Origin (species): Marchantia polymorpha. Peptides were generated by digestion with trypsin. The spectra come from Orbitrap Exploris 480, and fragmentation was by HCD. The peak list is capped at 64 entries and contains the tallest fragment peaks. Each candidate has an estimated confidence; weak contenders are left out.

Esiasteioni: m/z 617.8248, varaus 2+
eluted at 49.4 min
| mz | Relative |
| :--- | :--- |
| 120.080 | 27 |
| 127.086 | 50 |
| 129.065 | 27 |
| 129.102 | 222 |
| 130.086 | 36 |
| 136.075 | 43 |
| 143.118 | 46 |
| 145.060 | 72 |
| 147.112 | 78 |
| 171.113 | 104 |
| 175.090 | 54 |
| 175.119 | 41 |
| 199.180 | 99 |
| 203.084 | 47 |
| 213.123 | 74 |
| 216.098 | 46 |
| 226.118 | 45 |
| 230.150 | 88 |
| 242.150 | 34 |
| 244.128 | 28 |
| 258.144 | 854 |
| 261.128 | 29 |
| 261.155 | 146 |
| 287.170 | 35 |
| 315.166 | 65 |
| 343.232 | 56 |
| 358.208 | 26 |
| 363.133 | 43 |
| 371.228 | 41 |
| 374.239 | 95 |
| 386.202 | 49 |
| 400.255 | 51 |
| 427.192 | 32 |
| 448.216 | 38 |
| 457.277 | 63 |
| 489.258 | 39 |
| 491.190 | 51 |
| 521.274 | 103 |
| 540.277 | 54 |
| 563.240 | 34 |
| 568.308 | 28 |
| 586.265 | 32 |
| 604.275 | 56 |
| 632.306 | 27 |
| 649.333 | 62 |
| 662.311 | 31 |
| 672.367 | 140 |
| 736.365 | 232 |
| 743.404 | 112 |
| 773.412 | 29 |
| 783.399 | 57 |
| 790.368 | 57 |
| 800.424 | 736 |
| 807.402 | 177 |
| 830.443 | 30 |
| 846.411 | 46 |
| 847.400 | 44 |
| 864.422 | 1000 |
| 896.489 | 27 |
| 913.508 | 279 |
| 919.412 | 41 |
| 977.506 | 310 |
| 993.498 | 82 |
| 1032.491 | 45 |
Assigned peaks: y1 +K at 147.112; y2 +N at 261.155; y3 +L at 374.239; y4 +M[Oxidation] at 521.274; y5 +Q at 649.333; y6 +S at 736.365; y7 +A at 807.402; y8 +G at 864.422; y9 +I at 977.506; y9^2+ at 489.258; b2 +SG at 145.060; b3 +I at 258.144; b4 +I at 371.228; y1-18 at 129.102; y1-17 at 130.086; y2-17 at 244.128; y4-64 at 457.277; y5-17 at 632.306; y6-64 at 672.367; y7-64 at 743.404; y7-17 at 790.368; y8-64 at 800.424; y8-18 at 846.411; y8-17 at 847.400; y9-64 at 913.508; b7-18 at 568.308; a3 at 230.150; a4 at 343.232; int GA at 129.065; int GI-28 at 143.118; int GI at 171.113; int SQ at 216.098; int IGA at 242.150; int M[Oxidation]L at 261.128; int SQM[Oxidation] at 363.133
Top candidate: SGIIGASQM[Oxidation]LNK, probability 0.99
Modifications: oxidation on M9 | Molecular formula: C51H91N15O18S | Precursor mass error: -3.0 ppm | Share of listed intensity explained: 80% | Bonds covered: 10 of 11 | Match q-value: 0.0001 | Species: Marchantia polymorpha